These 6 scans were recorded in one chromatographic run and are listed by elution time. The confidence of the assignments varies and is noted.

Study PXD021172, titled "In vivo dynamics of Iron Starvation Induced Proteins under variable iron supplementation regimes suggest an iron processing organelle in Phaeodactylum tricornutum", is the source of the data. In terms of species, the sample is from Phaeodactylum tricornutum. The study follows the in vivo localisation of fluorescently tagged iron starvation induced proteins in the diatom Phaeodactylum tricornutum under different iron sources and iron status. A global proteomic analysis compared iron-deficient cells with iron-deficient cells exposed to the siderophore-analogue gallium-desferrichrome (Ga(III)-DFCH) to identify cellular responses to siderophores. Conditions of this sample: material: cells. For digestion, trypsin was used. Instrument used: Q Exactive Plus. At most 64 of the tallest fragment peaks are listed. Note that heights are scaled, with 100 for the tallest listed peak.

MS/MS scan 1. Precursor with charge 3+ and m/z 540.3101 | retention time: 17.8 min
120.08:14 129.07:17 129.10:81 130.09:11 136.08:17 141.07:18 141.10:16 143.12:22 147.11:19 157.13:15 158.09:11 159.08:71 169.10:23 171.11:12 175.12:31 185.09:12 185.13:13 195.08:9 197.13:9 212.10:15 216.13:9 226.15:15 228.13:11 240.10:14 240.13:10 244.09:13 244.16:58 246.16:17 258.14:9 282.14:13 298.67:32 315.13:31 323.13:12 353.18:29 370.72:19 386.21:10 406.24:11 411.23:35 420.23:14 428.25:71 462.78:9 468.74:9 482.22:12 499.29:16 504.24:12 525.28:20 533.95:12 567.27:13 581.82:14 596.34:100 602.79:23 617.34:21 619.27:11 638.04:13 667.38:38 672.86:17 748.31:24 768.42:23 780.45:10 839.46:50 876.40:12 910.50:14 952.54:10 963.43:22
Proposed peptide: KPKEDVAALAPAP[Oxidation]APK
Certainty: 70%
Not ruled out: other 30%
Labelled peaks:
147.11 y1
244.16 y2
428.25 y4
499.29 y5
596.34 y6
298.67 y6++
667.38 y7
780.45 y8
226.15 b2
768.42 b7
839.46 b8
420.23 b8++
952.54 b9
129.10 y1-H2O
130.09 y1-NH3
411.23 y4-NH3
240.13 int(APA)
282.14 int(PAP[Oxidation])
353.18 int(APAP[Oxidation])

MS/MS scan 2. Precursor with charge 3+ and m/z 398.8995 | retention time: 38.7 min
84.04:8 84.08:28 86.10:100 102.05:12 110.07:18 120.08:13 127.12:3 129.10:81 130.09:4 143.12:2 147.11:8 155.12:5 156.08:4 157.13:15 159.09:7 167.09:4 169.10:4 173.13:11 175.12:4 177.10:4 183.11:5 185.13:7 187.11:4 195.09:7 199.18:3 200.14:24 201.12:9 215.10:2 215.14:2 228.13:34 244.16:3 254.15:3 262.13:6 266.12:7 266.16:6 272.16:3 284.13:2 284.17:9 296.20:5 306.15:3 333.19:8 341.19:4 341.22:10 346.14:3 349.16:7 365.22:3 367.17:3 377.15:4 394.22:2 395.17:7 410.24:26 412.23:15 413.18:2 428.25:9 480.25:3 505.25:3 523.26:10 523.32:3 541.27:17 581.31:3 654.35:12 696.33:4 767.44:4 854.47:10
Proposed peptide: [Carbamidomethyl]-VALSLLEAGHK
Certainty: 75%
Not ruled out: other 25%
Labelled peaks:
147.11 y1
284.17 y2
412.23 y4
541.27 y5
654.35 y6
767.44 y7
854.47 y8
228.13 b2
428.25 b4
130.09 y1-NH3
266.16 y2-H2O
394.22 y4-H2O
523.26 y5-H2O
262.13 y5-H2O++
410.24 b4-H2O
523.32 b5-H2O
129.10 a1
200.14 a2
157.13 int(AL-CO)
167.09 int(GH-CO)
173.13 int(LS-CO)
183.11 int(LS-H2O)
185.13 int(AL)
195.09 int(GH)
201.12 int(LS)
254.15 int(ALS-H2O)
266.12 int(AGH)
272.16 int(ALS)
395.17 int(EAGH)
84.04 immonium E-H2O
84.08 immonium K-NH3
86.10 immonium L/I
102.05 immonium E
110.07 immonium H

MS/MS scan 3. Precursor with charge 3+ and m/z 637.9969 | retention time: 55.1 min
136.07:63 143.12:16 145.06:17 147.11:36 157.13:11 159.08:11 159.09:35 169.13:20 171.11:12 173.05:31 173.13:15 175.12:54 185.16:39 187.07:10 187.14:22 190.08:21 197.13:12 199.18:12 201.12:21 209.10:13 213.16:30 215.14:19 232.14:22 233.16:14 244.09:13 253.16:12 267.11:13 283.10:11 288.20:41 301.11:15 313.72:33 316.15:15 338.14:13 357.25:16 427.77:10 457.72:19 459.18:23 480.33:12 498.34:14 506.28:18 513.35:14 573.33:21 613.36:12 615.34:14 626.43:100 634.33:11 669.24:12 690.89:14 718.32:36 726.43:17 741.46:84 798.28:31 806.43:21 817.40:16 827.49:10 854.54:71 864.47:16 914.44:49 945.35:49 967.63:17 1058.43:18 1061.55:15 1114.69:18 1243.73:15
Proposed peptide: N[Deamidated]GQC[Carbamidomethyl]AHEFILDLRPLK
Certainty: 99%
Labelled peaks:
147.11 y1
357.25 y3
513.35 y4
626.43 y5
313.72 y5++
741.46 y6
854.54 y7
427.77 y7++
967.63 y8
1114.69 y9
1243.73 y10
690.89 y11++
806.43 y13++
173.05 b2
301.11 b3
669.24 b6
798.28 b7
945.35 b8
1058.43 b9
613.36 y10-H2O++
283.10 b3-H2O
145.06 a2
209.10 int(AH)
267.11 int(HE)
338.14 int(AHE)
480.33 int(LRPL)

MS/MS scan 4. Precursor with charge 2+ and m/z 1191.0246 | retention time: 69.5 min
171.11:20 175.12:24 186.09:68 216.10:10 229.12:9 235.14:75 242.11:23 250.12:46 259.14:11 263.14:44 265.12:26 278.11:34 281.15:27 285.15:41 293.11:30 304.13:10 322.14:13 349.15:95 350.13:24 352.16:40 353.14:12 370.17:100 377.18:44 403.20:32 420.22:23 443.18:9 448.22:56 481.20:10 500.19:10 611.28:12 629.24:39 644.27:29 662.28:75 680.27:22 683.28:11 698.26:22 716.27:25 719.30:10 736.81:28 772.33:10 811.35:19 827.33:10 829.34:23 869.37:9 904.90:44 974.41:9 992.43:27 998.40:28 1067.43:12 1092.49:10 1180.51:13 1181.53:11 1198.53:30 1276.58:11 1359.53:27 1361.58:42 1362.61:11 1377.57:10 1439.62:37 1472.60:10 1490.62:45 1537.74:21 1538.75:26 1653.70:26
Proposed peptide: YEPGSQPSE[Carbamidomethyl]EESLYVANYVY
Certainty: 15%
Not ruled out: YEPGSQPSEE[Carbamidomethyl]ESLYVANYVY 10%; YEPGSQPSEEE[Carbamidomethyl]SLYVANYVY 10%; other 65%
Too few site-determining ions to place the modification firmly.
Labelled peaks for the first candidate:
281.15 y2
293.11 b2
662.28 b6
1377.57 b12
1490.62 b13
1653.70 b14
263.14 y2-H2O
644.27 b6-H2O
829.34 b8-NH3
1359.53 b12-H2O
1472.60 b13-H2O
265.12 a2

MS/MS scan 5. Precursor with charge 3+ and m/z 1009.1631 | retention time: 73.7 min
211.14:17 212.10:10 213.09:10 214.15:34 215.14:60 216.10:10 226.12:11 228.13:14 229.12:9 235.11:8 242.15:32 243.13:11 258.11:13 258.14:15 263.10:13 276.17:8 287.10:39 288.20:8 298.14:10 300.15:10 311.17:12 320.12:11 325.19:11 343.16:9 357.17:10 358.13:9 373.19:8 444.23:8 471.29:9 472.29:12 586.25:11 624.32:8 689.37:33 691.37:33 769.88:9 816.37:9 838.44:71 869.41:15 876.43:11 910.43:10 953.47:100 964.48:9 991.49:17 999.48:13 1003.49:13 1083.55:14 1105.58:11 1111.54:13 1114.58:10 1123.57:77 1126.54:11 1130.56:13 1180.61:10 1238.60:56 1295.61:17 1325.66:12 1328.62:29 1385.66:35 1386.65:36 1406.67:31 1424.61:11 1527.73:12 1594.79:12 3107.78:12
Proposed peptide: no reliable match

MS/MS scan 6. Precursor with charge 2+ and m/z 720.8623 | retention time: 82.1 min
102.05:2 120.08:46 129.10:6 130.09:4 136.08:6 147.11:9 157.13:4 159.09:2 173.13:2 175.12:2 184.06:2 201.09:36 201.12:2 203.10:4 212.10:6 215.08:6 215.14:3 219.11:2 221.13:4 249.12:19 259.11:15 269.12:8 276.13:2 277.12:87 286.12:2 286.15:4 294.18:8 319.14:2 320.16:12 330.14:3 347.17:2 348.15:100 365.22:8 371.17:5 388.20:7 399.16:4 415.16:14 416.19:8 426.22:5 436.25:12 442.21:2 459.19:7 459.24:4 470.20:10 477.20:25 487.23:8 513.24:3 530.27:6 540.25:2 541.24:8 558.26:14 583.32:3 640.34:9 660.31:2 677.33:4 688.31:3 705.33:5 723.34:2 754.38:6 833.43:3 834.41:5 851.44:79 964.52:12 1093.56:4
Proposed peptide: [Formyl]-TFAEIPNGFAAFK
Certainty: 85%
Not ruled out: other 15%
Labelled peaks:
147.11 y1
294.18 y2
365.22 y3
436.25 y4
583.32 y5
640.34 y6
754.38 y7
851.44 y8
426.22 y8++
964.52 y9
1093.56 y10
277.12 b2
348.15 b3
477.20 b4
129.10 y1-H2O
130.09 y1-NH3
834.41 y8-NH3
259.11 b2-H2O
330.14 b3-H2O
459.19 b4-H2O
102.05 a1
249.12 a2
320.16 a3
201.09 int(AE)
212.10 int(PN)
219.11 int(FA)
269.12 int(PNG)
276.13 int(GFA)
319.14 int(NGF)
347.17 int(GFAA)
416.19 int(PNGF)
487.23 int(PNGFA)
558.26 int(PNGFAA)
120.08 immonium F